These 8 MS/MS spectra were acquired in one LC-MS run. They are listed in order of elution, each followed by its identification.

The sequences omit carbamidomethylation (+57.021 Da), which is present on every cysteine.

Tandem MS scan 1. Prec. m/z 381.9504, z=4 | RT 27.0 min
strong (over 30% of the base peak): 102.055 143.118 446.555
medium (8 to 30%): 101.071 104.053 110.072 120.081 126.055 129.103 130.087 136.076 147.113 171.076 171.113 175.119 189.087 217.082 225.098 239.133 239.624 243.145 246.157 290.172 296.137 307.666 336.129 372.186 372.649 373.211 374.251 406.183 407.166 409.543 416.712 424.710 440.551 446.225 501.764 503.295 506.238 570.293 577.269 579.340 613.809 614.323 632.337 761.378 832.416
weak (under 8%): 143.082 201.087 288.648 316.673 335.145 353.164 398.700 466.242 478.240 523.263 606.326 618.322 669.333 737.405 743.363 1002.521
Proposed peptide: AVQSHAVAEEEARK
ID confidence: confident
Error: +2.1 ppm | Residues the ladder does not order: A1-V2, A12-R13
What each peak is: a2 = 143.118 | imm(E) = 102.055 | y4 = 503.295 | y5 = 632.337 | b5-NH3 = 506.238 | imm(H) = 110.072 | y1-H2O = 129.103 | b2 = 171.113 | y3 = 374.251 | y7 = 832.416 | b6-NH3 = 577.269 | y5-H2O++ = 307.666 | y1 = 147.113 | y6 = 761.378 | y11++ = 613.809 | y6-H2O++ = 372.186 | y1-NH3 = 130.087 | y5-H2O = 614.323 | int(SH) = 225.098 | int(SHA) = 296.137 | y4-H2O++ = 243.145 | y11+++ = 409.543 | y10++ = 570.293 | y9++ = 501.764 | y7++ = 416.712 | imm(Q) = 101.071 | y5++ = 316.673 | b5 = 523.263 | b6-H2O++ = 288.648 | y12-NH3++ = 669.333 | y8++ = 466.242 | int(AE) = 201.087 | y9 = 1002.521 | y6-H2O = 743.363

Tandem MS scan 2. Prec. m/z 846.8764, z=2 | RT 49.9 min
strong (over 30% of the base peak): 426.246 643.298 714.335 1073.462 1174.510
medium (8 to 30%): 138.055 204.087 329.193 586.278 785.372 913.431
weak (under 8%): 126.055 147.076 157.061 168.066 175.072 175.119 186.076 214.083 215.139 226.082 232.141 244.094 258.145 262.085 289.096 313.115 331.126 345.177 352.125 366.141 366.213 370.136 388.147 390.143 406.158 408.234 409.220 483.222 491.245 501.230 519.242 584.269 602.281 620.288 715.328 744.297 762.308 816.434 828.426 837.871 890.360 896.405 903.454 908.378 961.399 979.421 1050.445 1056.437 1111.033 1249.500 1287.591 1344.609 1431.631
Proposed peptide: SSSSGLTCQAAGCPPGR
ID confidence: confident
Error: +1.6 ppm | Residues the ladder does not order: none
What each peak is: y4 = 426.246 | y11 = 1174.510 | y6 = 643.298 | y7 = 714.335 | y10 = 1073.462 | y8 = 785.372 | y9 = 913.431 | y5 = 586.278 | y3 = 329.193 | a6 = 491.245 | b5-H2O = 388.147 | b6-H2O = 501.230 | y1 = 175.119 | y4-NH3 = 409.220 | b3-H2O = 244.094 | b6 = 519.242 | y13 = 1344.609 | y12 = 1287.591 | b2 = 175.072 | y4-H2O = 408.234 | b7 = 620.288 | y2 = 232.141 | b7-H2O = 602.281 | precursor-H2O++ = 837.871 | b10 = 979.421 | int(CQ) = 289.096 | y9-NH3 = 896.405 | b5 = 406.158 | b9 = 908.378 | b9-H2O = 890.360 | b13-H2O = 1249.500 | y10-NH3 = 1056.437 | int(SGL) = 258.145 | b2-H2O = 157.061 | b4-H2O = 331.126 | b11 = 1050.445 | int(SSGL) = 345.177 | int(TCQ) = 390.143 | b10-H2O = 961.399 | b8-H2O = 762.308 | int(TC) = 262.085 | int(LT) = 215.139 | a2 = 147.076

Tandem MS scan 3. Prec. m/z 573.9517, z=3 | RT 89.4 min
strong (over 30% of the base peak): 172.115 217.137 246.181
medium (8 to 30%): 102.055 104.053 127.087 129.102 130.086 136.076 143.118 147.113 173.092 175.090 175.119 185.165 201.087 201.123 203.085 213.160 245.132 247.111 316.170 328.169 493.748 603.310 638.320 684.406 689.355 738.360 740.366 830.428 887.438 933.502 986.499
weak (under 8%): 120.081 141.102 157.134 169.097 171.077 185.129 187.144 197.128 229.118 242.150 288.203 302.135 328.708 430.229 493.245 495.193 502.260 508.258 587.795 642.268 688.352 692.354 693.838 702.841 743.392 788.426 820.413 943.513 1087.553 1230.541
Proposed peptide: MLAETSTVFHQNDVK
ID confidence: confident
Error: +2.0 ppm | Residues the ladder does not order: M1-L2, Q11-D13
What each peak is: a2 = 217.137 | y2 = 246.181 | imm(M) = 104.053 | y13++ = 738.360 | y1 = 147.113 | y7 = 887.438 | b2 = 245.132 | y1-H2O = 129.102 | int(AE) = 201.087 | y6 = 740.366 | y11++ = 638.320 | y1-NH3 = 130.086 | int(TV) = 201.123 | int(AE-CO) = 173.092 | y8 = 986.499 | b3 = 316.170 | y5 = 603.310 | imm(E) = 102.055 | imm(F) = 120.081 | y12++ = 702.841 | y10++ = 587.795 | int(LA) = 185.129 | int(AET) = 302.135 | y9 = 1087.553 | int(LA-CO) = 157.134 | y12-H2O++ = 693.838 | int(HQND) = 495.193

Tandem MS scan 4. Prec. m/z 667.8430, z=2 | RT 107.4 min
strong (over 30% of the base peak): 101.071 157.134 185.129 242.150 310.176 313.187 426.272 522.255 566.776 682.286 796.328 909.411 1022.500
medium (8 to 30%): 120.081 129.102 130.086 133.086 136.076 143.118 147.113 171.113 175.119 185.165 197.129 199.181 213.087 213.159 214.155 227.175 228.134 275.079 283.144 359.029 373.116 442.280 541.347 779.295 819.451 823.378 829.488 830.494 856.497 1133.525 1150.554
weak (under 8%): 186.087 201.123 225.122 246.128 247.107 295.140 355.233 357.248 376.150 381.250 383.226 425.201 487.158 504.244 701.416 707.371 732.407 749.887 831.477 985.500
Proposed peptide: ALQLINCPDYK
ID confidence: confident
Error: +1.1 ppm | Residues the ladder does not order: A1-L2
What each peak is: b3 = 313.187 | y6 = 796.328 | a2 = 157.134 | y7 = 909.411 | y8 = 1022.500 | imm(Q) = 101.071 | y4 = 522.255 | y2 = 310.176 | b2 = 185.129 | y9-H2O++ = 566.776 | y5 = 682.286 | b4 = 426.272 | int(LQ) = 242.150 | y1 = 147.113 | imm(Y) = 136.076 | y9-NH3 = 1133.525 | y1-H2O = 129.102 | int(LQ-CO) = 214.155 | int(IN) = 228.134 | int(NC) = 275.079 | y9 = 1150.554 | y1-NH3 = 130.086 | int(LI-CO) = 199.181 | y6-NH3 = 779.295 | int(PD) = 213.087 | int(LI) = 227.175 | int(CPD) = 373.116 | int(PDY) = 376.150 | int(LQL) = 355.233 | y4-H2O = 504.244 | int(NCPD) = 487.158 | y3 = 425.201

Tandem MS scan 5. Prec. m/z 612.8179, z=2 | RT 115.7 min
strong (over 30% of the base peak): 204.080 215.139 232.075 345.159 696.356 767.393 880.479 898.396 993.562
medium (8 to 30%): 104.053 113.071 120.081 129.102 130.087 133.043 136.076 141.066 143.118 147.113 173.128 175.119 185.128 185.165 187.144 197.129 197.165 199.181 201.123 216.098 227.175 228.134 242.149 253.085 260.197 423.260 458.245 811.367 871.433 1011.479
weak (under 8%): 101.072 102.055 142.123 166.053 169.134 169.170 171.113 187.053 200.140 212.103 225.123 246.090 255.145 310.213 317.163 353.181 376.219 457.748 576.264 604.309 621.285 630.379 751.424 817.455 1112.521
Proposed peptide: CALLAGSEYLK
ID confidence: confident
Error: -0.6 ppm | Residues the ladder does not order: C1-A2, G6-E8
What each peak is: b3 = 345.159 | b2 = 232.075 | y7 = 767.393 | a2 = 204.080 | y8 = 880.479 | y6 = 696.356 | y9 = 993.562 | y1 = 147.113 | a1 = 133.043 | int(LL-CO) = 199.181 | y1-H2O = 129.102 | imm(Y) = 136.076 | int(LAG) = 242.149 | y3 = 423.260 | y1-NH3 = 130.087 | y2 = 260.197 | b4 = 458.245 | int(AL) = 185.128 | int(LL) = 227.175 | int(AGS) = 216.098 | precursor-NH3++ = 604.309 | a3 = 317.163 | imm(E) = 102.055

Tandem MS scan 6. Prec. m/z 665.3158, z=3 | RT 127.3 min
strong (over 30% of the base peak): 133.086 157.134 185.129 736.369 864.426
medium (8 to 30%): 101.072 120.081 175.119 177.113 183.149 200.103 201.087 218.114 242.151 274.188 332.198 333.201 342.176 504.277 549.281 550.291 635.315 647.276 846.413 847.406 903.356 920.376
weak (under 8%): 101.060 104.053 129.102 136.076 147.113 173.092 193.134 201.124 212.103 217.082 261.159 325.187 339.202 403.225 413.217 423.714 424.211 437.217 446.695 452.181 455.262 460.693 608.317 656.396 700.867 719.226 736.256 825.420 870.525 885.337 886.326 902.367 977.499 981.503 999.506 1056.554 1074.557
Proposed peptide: ALSENSGM[Oxidation]NPIQTMTEVR
ID confidence: confident
Error: +0.5 ppm | Residues the ladder does not order: A1-L2, S3-N9
What each peak is: y7 = 864.426 | y6 = 736.369 | a2 = 157.134 | b2 = 185.129 | b9 = 920.376 | y1 = 175.119 | y2 = 274.188 | y4 = 504.277 | y7-H2O = 846.413 | y5 = 635.315 | y7-NH3 = 847.406 | imm(Q) = 101.072 | int(IQ) = 242.151 | b9-NH3 = 903.356 | y9 = 1074.557 | int(NP) = 212.103 | int(PIQ) = 339.202 | y7-H2O++ = 423.714 | y3 = 403.225 | b9-H2O = 902.367 | int(SE) = 217.082 | y9-H2O = 1056.554 | y8 = 977.499 | int(LS) = 201.124 | int(NPI) = 325.187 | y7-NH3++ = 424.211 | imm(M) = 104.053

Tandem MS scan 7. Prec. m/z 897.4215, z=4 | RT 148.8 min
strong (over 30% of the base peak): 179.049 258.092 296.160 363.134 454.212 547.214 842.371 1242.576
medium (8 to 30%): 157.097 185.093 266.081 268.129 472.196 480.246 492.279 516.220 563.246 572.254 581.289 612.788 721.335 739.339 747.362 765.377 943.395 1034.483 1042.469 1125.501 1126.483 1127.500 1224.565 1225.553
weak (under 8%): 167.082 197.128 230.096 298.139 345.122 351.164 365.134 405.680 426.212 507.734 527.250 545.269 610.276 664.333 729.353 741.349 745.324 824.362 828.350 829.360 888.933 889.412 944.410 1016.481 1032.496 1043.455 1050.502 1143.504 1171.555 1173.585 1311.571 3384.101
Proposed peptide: HYTNPSQDVTVPCPVPSTPPTPSPSTPPTPSPSC
ID confidence: probable
Error: +4.9 ppm | Residues the ladder does not order: H1-N4, P5-Q7, P12-T21, P22-S23, P24-T26, P28-T29, P30-S31
What each peak is: y3 = 363.134 | y8 = 842.371 | b11 = 1242.576 | y5 = 547.214 | int(VPCP) = 454.212 | y1 = 179.049 | int(PC) = 258.092 | int(TPP) = 296.160 | int(PSTPP) = 480.246 | b10-H2O++ = 563.246 | b10-H2O = 1125.501 | b11-H2O = 1224.565 | b8 = 943.395 | int(PS) = 185.093 | y2 = 266.081 | int(PSTPPT) = 581.289 | b8++ = 472.196 | b4 = 516.220 | b10++ = 572.254 | b10-NH3 = 1126.483 | b11-NH3 = 1225.553 | int(PS-CO) = 157.097 | b9 = 1042.469 | y11 = 1127.500 | b11-H2O++ = 612.788 | y3-H2O = 345.122 | int(PS-H2O) = 167.082 | b10 = 1143.504 | int(PC-CO) = 230.096 | y8-H2O = 824.362 | b7 = 828.350 | b7-H2O++ = 405.680 | b5-H2O++ = 298.139 | y13 = 1311.571 | int(VP) = 197.128 | y7 = 745.324 | int(PSQDV) = 527.250

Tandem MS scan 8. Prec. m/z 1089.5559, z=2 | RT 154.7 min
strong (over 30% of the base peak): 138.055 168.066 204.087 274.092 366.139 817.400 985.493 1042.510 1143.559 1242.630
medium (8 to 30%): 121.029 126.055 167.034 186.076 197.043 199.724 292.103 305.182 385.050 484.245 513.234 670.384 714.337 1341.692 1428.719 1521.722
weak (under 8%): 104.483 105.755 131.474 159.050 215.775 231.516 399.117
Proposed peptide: SVDSLTFSVVTGPAPSQEAGTK
ID confidence: probable
Error: +5.5 ppm | Residues the ladder does not order: S1-F7, P13-A14, P15-A19, G20-K22
What each peak is: y12 = 1143.559 | y11 = 1042.510 | y13 = 1242.630 | y10 = 985.493 | y8 = 817.400 | y15 = 1428.719 | y14 = 1341.692 | y3 = 305.182

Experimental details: This sample is of Homo sapiens origin. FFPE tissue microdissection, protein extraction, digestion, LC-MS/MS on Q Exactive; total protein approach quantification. Sample conditions: material: colorectal tissue, microdissected cells (FFPE); clinical group: normal mucosa. Fragmented using HCD.